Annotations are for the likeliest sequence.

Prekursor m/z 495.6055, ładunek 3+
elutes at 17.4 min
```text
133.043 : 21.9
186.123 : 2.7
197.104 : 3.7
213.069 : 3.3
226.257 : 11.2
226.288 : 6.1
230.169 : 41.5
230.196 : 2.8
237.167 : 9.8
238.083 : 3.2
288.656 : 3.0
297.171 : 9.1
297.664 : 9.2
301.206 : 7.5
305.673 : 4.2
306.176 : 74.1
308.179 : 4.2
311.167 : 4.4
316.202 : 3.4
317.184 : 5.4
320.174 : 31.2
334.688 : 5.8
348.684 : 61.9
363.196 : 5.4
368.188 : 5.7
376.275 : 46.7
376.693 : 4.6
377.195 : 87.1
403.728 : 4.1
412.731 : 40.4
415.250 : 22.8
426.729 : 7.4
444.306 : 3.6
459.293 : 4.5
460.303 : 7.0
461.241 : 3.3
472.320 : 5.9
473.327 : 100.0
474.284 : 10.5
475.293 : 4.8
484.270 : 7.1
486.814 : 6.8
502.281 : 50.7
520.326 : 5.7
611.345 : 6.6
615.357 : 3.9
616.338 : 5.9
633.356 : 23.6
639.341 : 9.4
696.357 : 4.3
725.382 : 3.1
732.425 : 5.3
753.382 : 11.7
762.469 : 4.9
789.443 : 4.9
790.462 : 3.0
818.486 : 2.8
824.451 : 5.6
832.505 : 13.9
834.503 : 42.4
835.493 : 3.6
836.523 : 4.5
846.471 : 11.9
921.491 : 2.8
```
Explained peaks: imm(C(cam)) at 133.043, whole tag at 230.169, y2²⁺ at 237.167, b1 at 301.206, b4-H2O²⁺ at 311.167, y3²⁺ at 317.184, b4²⁺ at 320.174, b5²⁺ at 348.684, b6-H2O²⁺ at 368.188, y1 at 376.275, b6²⁺ at 377.195, b2 at 415.250, b7²⁺ at 426.729, y2 at 473.327, a3 at 474.284, b3-H2O at 484.270, b3 at 502.281, a4 at 611.345, y3 at 633.356, b4 at 639.341, b5 at 696.357, a6 at 725.382, y4 at 732.425, b6 at 753.382, y5 at 789.443, y6 at 846.471
Candidates:
1. [TMT6plex]-ANSHGGVC[Carbamidomethyl]PK[TMT6plex], 99%
PTMs: a TMT 6/10/11-plex tag on the N-terminus, carbamidomethylation on C8 and a TMT 6/10/11-plex tag on K10
Molecular formula: C57[13C]8H107N17[15N]2O18S
Share of listed intensity explained: 64%
Bonds covered: 9 of 9
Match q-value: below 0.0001
Source protein: Disintegrin and metalloproteinase domain-containing protein 17 (ADAM17, P78536)
Protein positions: 358-367
Observed mass: 1483.795 Da
Order not shown by the fragments: none

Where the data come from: Sample from Homo sapiens. Sample conditions: strain: SaOS-2; material: osteosarcoma cells; tmt mix: MST4 overexpression and empty vector control, three replicates each. Proteolysis: trypsin. Note that the data were acquired on Orbitrap Fusion with HCD fragmentation.